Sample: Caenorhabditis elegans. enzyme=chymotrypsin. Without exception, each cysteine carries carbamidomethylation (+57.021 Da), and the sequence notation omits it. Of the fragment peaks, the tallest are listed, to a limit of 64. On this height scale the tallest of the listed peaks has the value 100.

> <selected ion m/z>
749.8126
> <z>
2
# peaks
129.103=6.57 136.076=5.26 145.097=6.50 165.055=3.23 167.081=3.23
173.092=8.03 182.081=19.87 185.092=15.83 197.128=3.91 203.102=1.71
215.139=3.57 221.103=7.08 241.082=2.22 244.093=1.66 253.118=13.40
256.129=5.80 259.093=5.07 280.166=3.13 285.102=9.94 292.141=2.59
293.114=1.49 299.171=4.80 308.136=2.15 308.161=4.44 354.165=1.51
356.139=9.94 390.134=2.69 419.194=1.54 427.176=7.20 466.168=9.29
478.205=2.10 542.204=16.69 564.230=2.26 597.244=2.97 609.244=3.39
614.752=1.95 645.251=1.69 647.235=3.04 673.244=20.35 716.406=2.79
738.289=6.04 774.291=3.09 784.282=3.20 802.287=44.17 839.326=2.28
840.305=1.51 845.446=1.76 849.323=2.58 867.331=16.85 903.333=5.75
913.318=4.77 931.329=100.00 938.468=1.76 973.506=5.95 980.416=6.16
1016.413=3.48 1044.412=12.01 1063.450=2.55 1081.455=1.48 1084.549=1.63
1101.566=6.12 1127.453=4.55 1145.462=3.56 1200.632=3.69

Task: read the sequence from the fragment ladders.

With m/z 749.8126 and charge 2+, the precursor has a neutral mass of 1497.611 Da.

y ions read from the C-terminal end; the starting point is water plus a proton (19.018):
y1 182.081: +163.063 = Y
y2 253.118: +71.037 = A
y3 354.165: +101.047 = T
From the last y ion up to MH+: 1144.45 = a gap of unknown composition

From the N-terminus, the b series, with one proton (1.007) as its origin:
b2 285.102: +284.095 = a gap (could be H + M(+15.99), in either order)
b3 356.139: +71.037 = A
b4 427.176: +71.037 = A
b5 542.204: +115.028 = D
b6 673.244: +131.040 = M
b7 802.287: +129.043 = E
b8 931.329: +129.042 = E
b9 1044.412: +113.083 = L/I
b10 1145.462: +101.050 = T
How far from the last b ion to MH+ minus water? 335.15 = a gap of unknown composition

Result: <284.095>AADMEELTTAY, incomplete where a mass is shown. L stands for leucine or isoleucine, which have the same mass.

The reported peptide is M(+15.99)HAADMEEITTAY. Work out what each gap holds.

284.095 = M(+15.99)H (calculated 284.094)
Its calculated mass is 1497.612 Da, and the precursor gives 1497.611.

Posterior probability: 99%
Fragment annotation: 136.08: Y immonium, 145.10: int. TA-CO, 173.09: int. TA, 182.08: y1, 185.09: int. TT-H2O, 197.13: int. IT-H2O, 203.10: int. TT, 215.14: int. IT, 221.10: b2-CH4SO, 241.08: int. EE-H2O, 253.12: y2, 259.09: int. EE, 285.10: b2, 292.14: b3-CH4SO, 354.17: y3, 356.14: b3, 390.13: int. MEE, 427.18: b4, 466.17: b8++, 478.21: b5-CH4SO, 542.20: b5, 564.23: b10-H2O++, 609.24: b6-CH4SO, 614.75: b11-H2O++, 645.25: a6, 673.24: b6, 738.29: b7-CH4SO, 774.29: a7, 784.28: b7-H2O, 802.29: b7, 867.33: b8-CH4SO, 903.33: a8, 913.32: b8-H2O, 931.33: b8, 980.42: b9-CH4SO, 1016.41: a9, 1044.41: b9, 1127.45: b10-H2O, 1145.46: b10